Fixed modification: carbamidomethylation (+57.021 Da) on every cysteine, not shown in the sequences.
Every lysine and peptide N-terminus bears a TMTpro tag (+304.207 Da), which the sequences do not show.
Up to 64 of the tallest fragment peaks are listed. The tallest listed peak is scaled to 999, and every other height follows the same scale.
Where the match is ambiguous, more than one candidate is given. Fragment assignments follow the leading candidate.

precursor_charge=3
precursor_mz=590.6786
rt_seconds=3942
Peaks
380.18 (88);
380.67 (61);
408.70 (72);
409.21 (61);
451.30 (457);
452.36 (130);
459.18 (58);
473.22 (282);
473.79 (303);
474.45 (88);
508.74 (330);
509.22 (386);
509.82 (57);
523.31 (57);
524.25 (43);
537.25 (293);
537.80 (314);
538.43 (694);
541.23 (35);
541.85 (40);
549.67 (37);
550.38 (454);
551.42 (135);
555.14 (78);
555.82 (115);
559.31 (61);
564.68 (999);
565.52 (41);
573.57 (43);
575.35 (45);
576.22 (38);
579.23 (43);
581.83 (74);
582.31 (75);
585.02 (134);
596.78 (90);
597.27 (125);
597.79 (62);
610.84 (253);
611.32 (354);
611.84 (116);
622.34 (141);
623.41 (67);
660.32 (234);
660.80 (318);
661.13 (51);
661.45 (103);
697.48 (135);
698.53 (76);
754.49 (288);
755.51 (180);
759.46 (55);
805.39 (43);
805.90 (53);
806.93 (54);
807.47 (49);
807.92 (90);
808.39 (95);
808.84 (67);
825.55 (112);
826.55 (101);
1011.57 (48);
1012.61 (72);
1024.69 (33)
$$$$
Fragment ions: [(451.30, "y1 +K"), (550.38, "y2 +V"), (697.48, "y3 +F"), (754.49, "y4 +G"), (825.55, "y5 +A"), (1011.57, "y7 +GE"), (523.31, "b2 +AF"), (622.34, "b3 +V"), (759.46, "b4 +H"), (380.18, "b4++"), (408.70, "b5++ +G"), (473.22, "b6++ +E"), (509.22, "b7++ +A"), (537.25, "b8++ +G"), (611.32, "b9++ +F"), (660.80, "b10++ +V"), (585.02, "prec-H2O+++"), (452.36, "y1 13C"), (551.42, "y2 13C"), (623.41, "b3 13C"), (698.53, "y3 13C"), (755.51, "y4 13C")]
Proposed sequence: AFVHGEAGFVK 0.99
Chemical formula: C71[13C]14H130N16[15N]4O20
Calculated mass: 1769.0121 Da
Precursor error: +1.0 ppm
Share of listed intensity explained: 44%
Cleavages seen: 9 of 10
Source protein: Iron utilization protein (KY5_1423, A0A291Q3Y7)
Position in protein: 217-227
Neutral mass: 1769.014 Da

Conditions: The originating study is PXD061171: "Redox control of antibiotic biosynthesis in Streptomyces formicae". Taxon: Streptomyces formicae. Recorded for this sample: material: whole-cell biomass; medium: SFM agar; time: 5 days growth. Digestion enzyme: trypsin. Precursors were fragmented using CID; instrument: Orbitrap Eclipse. MS2 resolution: low (0.5 m/z tolerance).